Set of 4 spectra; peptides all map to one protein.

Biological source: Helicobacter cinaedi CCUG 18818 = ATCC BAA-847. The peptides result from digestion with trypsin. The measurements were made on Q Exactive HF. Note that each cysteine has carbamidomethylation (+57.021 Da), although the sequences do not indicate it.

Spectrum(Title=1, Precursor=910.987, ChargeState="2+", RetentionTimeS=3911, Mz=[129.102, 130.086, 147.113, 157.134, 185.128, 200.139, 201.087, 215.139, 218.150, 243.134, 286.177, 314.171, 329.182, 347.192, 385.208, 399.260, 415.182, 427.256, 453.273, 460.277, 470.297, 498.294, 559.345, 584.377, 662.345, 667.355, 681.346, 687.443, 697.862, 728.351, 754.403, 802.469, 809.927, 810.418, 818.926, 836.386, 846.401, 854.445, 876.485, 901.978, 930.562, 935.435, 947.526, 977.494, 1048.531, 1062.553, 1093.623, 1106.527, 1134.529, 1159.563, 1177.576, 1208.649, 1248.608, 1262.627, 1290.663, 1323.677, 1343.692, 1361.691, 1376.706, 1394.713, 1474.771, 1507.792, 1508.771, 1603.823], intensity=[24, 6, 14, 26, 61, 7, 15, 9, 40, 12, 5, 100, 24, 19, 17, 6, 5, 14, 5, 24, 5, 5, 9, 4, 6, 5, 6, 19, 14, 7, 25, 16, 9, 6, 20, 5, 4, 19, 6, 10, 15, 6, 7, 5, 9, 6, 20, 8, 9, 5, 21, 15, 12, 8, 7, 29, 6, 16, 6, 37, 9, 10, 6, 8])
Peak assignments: y_1-H2O+ at 129.102, y_1-NH3+ at 130.086, y_1+ at 147.113, a_2+ at 157.134, b_2+ at 185.128, y_2-H2O+ at 200.139, AE internal at 201.087, EL-CO internal at 215.139, y_2+ at 218.150, EL internal at 243.134, a_3+ at 286.177, b_3+ at 314.171, y_3-H2O+ at 329.182, y_3+ at 347.192, AELA internal at 385.208, a_4+ at 399.260, LADD internal at 415.182, b_4+ at 427.256, y_4+ at 460.277, a_5+ at 470.297, b_5+ at 498.294, y_5+ at 559.345, y_11++ at 662.345, b_12++ at 681.346, y_6+ at 687.443, y_12++ at 697.862, b_7+ at 728.351, y_13++ at 754.403, y_7+ at 802.469, y_14-H2O++ at 809.927, y_14-NH3++ at 810.418, y_14++ at 818.926, y_15++ at 854.445, prec-H2O++ at 901.978, y_8+ at 930.562, y_9+ at 1093.623, b_10+ at 1134.529, y_10+ at 1208.649, b_11+ at 1262.627, y_11+ at 1323.677, b_12-H2O+ at 1343.692, b_12+ at 1361.691, y_12-H2O+ at 1376.706, y_12+ at 1394.713, b_13+ at 1474.771, y_13+ at 1507.792, b_14+ at 1603.823
Candidate sequences:
1. IAELADDYKDKVIEAK	99%

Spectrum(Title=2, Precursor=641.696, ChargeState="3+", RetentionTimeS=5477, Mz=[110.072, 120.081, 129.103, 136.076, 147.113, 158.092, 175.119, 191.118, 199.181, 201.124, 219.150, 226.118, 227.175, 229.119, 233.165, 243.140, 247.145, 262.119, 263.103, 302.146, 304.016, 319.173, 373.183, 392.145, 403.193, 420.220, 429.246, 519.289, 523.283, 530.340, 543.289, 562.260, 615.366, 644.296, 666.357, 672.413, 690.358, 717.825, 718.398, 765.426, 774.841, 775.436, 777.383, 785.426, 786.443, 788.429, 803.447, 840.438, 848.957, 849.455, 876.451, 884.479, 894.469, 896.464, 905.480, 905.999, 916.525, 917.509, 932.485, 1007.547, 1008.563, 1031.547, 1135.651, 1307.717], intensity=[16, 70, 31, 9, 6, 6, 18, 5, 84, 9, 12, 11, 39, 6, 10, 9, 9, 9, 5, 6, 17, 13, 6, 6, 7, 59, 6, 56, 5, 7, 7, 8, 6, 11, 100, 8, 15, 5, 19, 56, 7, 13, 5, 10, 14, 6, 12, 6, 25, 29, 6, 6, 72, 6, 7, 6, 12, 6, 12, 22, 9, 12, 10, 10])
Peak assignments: F immonium at 120.081, y_1-NH3+ at 158.092, y_1+ at 175.119, a_2+ at 199.181, VT internal at 201.124, VF-CO internal at 219.150, b_2+ at 227.175, EV internal at 229.119, VF internal at 247.145, FN internal at 262.119, y_3-NH3+ at 302.146, y_3+ at 319.173, y_4-NH3+ at 403.193, y_4+ at 420.220, KGDK internal at 429.246, y_5+ at 519.289, y_6+ at 666.357, y_13++ at 718.398, y_7+ at 765.426, b_7+ at 788.429, y_15-NH3++ at 840.438, y_15++ at 848.957, y_15++ isotope at 849.455, y_8-H2O+ at 876.451, y_8+ at 894.469, b_8+ at 916.525, y_9+ at 1007.547, y_10+ at 1135.651
Candidate sequences:
1. LLFNKGDKIEVFVTSGR	99%

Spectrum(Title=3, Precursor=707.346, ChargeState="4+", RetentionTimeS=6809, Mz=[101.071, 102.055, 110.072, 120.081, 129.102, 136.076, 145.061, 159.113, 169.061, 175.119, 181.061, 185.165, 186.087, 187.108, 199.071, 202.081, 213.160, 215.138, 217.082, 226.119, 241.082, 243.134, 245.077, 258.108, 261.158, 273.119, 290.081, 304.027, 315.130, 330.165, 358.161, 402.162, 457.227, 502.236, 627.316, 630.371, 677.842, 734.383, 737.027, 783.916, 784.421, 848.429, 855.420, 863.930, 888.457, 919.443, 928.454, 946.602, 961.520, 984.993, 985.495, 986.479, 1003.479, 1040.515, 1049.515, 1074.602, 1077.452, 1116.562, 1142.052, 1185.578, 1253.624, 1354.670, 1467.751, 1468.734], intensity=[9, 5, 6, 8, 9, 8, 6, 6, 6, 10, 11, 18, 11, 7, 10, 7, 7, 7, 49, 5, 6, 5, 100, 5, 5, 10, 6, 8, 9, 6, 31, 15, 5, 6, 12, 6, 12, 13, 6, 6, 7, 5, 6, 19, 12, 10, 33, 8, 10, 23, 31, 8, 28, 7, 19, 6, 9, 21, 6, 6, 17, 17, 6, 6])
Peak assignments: Q immonium at 101.071, E immonium at 102.055, H immonium at 110.072, SG internal at 145.061, VS-CO internal at 159.113, y_1+ at 175.119, IV-CO internal at 185.165, GQ internal at 186.087, VS internal at 187.108, IV internal at 213.160, IT internal at 215.138, a_2+ at 217.082, EI internal at 243.134, b_2+ at 245.077, QE internal at 258.108, SGQ internal at 273.119, EC internal at 290.081, GQE internal at 315.130, a_3+ at 330.165, b_3+ at 358.161, SGQE internal at 402.162, b_4+ at 457.227, IECV internal at 502.236, y_10++ at 627.316, y_5+ at 630.371, y_11++ at 677.842, y_12++ at 734.383, y_13++ at 783.916, y_13++ isotope at 784.421, y_14-NH3++ at 855.420, y_14++ at 863.930, y_7+ at 888.457, y_15-H2O++ at 919.443, y_15++ at 928.454, y_16++ at 984.993, y_16++ isotope at 985.495, y_8+ at 1003.479, y_17-H2O++ at 1040.515, y_17++ at 1049.515, y_9+ at 1116.562, y_19++ at 1142.052, y_20++ at 1185.578, y_10+ at 1253.624, y_11+ at 1354.670, y_12+ at 1467.751
Candidate sequences:
1. DEIVSGQEIECVITHIDEENNKVR	99%

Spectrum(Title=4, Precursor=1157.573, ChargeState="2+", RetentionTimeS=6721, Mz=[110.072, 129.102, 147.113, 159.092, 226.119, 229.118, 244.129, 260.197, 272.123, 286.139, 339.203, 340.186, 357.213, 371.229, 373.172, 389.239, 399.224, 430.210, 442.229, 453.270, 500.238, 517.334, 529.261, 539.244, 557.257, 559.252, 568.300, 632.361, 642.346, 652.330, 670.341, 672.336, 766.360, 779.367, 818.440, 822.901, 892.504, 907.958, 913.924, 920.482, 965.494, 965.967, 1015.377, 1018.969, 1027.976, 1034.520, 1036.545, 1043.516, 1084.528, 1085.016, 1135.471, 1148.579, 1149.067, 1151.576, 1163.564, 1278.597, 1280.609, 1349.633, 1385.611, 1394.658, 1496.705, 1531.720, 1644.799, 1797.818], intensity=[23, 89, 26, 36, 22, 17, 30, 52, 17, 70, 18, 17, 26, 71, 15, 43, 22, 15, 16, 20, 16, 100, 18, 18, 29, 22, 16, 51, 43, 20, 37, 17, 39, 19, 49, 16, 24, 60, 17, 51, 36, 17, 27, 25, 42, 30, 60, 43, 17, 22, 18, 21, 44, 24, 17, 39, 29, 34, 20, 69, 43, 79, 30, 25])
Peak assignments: H immonium at 110.072, y_1-H2O+ at 129.102, y_1+ at 147.113, W immonium at 159.092, b_2+ at 229.118, DK internal at 244.129, y_2+ at 260.197, DGV internal at 272.123, b_3+ at 286.139, y_3-H2O+ at 371.229, DKE internal at 373.172, y_3+ at 389.239, DGLL internal at 399.224, WDK internal at 430.210, b_5+ at 500.238, y_4+ at 517.334, a_6+ at 529.261, b_6-H2O+ at 539.244, b_6+ at 557.257, WDKE internal at 559.252, y_5+ at 632.361, a_7+ at 642.346, b_7-H2O+ at 652.330, b_7+ at 670.341, y_12++ at 766.360, y_6+ at 818.440, y_13++ at 822.901, y_15++ at 907.958, b_9+ at 920.482, b_18-H2O++ at 1018.969, b_18++ at 1027.976, b_10+ at 1034.520, y_8+ at 1036.545, y_18++ at 1043.516, b_19++ at 1084.528, prec-NH3++ at 1149.067, y_9+ at 1151.576, b_11+ at 1163.564, b_12+ at 1278.597, y_10+ at 1280.609, b_13+ at 1349.633, y_11+ at 1394.658, b_14+ at 1496.705, y_12+ at 1531.720, y_13+ at 1644.799, b_16+ at 1797.818
Candidate sequences:
1. LDGVDGLLHNEDAFWDKELK	99%

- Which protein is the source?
  Ribosomal protein S1 (rpsA, A0AAI8MLW1).

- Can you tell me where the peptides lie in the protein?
  LLFNKGDKIEVFVTSGR (70-86), IAELADDYKDKVIEAK (106-121), LDGVDGLLHNEDAFWDKELK (390-409), DEIVSGQEIECVITHIDEENNKVR (493-516).

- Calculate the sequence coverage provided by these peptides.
  They cover 14% of the protein, 77 of its 550 residues.